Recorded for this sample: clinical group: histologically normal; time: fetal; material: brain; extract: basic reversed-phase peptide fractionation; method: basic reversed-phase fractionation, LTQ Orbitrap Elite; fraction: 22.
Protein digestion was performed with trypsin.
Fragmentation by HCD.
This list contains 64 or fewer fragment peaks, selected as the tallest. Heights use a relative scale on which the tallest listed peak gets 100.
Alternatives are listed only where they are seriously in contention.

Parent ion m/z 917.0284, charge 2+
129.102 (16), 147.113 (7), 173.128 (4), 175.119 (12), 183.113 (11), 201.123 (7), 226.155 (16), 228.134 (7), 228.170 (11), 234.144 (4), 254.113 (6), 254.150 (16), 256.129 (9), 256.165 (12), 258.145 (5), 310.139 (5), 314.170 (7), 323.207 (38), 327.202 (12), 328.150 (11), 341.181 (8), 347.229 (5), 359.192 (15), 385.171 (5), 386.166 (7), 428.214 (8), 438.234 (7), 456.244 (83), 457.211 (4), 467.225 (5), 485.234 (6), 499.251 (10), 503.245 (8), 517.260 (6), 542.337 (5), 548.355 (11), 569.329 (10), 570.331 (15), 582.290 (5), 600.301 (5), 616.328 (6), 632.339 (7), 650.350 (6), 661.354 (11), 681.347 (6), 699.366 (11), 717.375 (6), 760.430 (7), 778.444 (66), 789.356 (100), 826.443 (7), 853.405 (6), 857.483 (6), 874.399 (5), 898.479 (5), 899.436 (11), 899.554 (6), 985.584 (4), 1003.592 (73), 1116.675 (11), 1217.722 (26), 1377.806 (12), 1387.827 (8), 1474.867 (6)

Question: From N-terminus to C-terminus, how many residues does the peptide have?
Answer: 18 residues.

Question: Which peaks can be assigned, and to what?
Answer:
147.113,y1
456.244,y4
778.444,y7
1003.592,y9
1116.675,y10
1217.722,y11
1387.827,y13
201.123,b2
359.192,b4
503.245,b6
616.328,b7
717.375,b8
1377.806,b14
1474.867,b15
129.102,y1-H2O
438.234,y4-H2O
760.430,y7-H2O
985.584,y9-H2O
183.113,b2-H2O
254.150,b3-H2O
341.181,b4-H2O
428.214,b5-H2O
485.234,b6-H2O
699.366,b8-H2O
173.128,a2
226.155,int PK
258.145,int SGI
310.139,int PPD
323.207,int PKP
548.355,int PKPPK
632.339,int PPKPPD

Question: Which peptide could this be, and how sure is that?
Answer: VTASSGITIPKPPKPPDK - 0.99